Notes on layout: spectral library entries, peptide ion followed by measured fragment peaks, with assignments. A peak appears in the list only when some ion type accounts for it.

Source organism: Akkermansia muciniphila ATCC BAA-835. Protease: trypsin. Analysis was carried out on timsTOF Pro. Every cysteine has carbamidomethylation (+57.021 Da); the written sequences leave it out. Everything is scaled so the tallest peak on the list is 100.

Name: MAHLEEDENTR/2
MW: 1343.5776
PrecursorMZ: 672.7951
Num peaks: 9
340.142 4 b3+
453.227 2 b4+
582.269 1 b5+
607.274 1 y10++
763.319 2 y6+
892.362 5 y7+
1005.442 4 y8+
1142.507 11 y9+
1344.580 100 p+
Match probability: 99%

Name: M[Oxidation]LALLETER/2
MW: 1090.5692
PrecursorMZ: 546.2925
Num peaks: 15
233.135 21 a2+
261.127 21 b2+
268.166 4 b3-CH4SO+
332.161 28 b3+
388.180 6 y3-NH3+
405.212 13 y3+
445.248 14 b4+
516.244 5 y4-H2O+
534.252 36 y4+
537.778 8 p-NH3++
647.333 75 y5+
760.416 72 y6+
831.455 100 y7+
944.539 18 y8+
1091.579 27 p+
Match probability: 99%